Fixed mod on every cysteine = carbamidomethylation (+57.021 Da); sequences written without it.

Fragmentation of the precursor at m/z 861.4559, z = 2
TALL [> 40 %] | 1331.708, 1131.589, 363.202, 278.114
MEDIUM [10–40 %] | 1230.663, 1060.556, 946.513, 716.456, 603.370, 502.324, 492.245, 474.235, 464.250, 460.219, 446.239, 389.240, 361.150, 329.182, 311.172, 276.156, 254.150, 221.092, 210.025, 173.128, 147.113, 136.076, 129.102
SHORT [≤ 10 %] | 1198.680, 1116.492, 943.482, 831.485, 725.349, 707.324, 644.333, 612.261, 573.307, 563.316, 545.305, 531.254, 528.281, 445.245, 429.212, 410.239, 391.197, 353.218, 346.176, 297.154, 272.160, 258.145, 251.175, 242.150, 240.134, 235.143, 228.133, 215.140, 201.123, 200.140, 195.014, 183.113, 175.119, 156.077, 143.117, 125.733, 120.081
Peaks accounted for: 147.113 = y1, 276.156 = y2, 389.240 = y3, 502.324 = y4, 603.370 = y5, 716.456 = y6, 831.485 = y7, 946.513 = y8, 1060.556 = y9, 1131.589 = y10, 1230.663 = y11, 1331.708 = y12, 221.092 = b2, 278.114 = b3, 391.197 = b4, 492.245 = b5, 129.102 = y1-H2O, 258.145 = y2-H2O, 474.235 = b5-H2O, 573.307 = b6-H2O, 644.333 = b7-H2O, 363.202 = a4, 464.250 = a5, 173.128 = internal-TV-CO, 183.113 = internal-TV-H2O, 201.123 = internal-TV, 215.140 = internal-LT, 228.133 = internal-GGL, 254.150 = internal-GLT-H2O, 272.160 = internal-GLT, 329.182 = internal-GGLT, 136.076 = Y immonium
Peptide candidates:
1. YGGLTVANDDLTLLEK (0.99)
Elemental formula: C76H124N18O27
Intensity explained: 75%
Cleavages seen: 14 of 15
Precursor neutral mass: 1720.897 Da
Residues whose order the peaks leave open: Y1-G2

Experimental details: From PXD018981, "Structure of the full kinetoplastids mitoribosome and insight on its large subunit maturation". Organisms in this study: Leishmania tarentolae and Trypanosoma cruzi cruzi. The protease used was trypsin. Data were collected with HCD fragmentation on Q Exactive.